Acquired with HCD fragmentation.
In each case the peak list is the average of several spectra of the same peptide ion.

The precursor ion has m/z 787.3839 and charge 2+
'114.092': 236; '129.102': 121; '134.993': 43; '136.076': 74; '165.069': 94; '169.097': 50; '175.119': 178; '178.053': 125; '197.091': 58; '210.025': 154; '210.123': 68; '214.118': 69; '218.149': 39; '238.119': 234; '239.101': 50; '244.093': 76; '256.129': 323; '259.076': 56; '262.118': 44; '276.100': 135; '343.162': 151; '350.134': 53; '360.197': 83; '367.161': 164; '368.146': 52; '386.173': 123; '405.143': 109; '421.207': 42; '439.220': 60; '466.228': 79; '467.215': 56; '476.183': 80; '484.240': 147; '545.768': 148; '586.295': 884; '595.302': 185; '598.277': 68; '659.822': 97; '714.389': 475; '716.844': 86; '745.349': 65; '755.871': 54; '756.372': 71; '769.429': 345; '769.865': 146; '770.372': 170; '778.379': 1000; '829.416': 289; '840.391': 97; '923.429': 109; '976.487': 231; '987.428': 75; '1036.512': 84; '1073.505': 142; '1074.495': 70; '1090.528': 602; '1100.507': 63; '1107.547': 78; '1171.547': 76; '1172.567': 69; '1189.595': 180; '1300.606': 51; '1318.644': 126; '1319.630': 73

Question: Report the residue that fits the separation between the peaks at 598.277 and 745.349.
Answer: Measured gap 147.072 versus residue mass 147.068: a match to phenylalanine (F).

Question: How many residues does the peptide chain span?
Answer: It contains 13 residues.

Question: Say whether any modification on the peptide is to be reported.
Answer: Affirmative: acetylation on the N-terminus.

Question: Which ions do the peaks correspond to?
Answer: 175.119: y1 +R, 360.197: y3 +NA, 586.295: y5 +PE, 714.389: y6 +K, 829.416: y7 +D, 976.487: y8 +F, 1090.528: y9 +N, 545.768: y9^2, 1189.595: y10 +V, 595.302: y10^2, 1318.644: y11 +E, 659.822: y11^2, 716.844: y12^2 +N, 256.129: b2 +[+42.0106]-VN, 484.240: b4 +EV, 598.277: b5 +N, 745.349: b6 +F, 1073.505: y9-17, 1172.567: y10-17, 238.119: b2-18, 239.101: b2-17, 367.161: b3-18, 368.146: b3-17, 466.228: b4-18, 467.215: b4-17, 114.092: a1, 778.379: prec-18^2, 214.118: VN internal, 244.093: NE internal, 262.118: NF internal, 343.162: NEV internal, 1074.495: y9-17+i, 1319.630: y11+i

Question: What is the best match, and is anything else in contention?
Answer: [+42.0106]-VNEVNFDKPENAR, near certain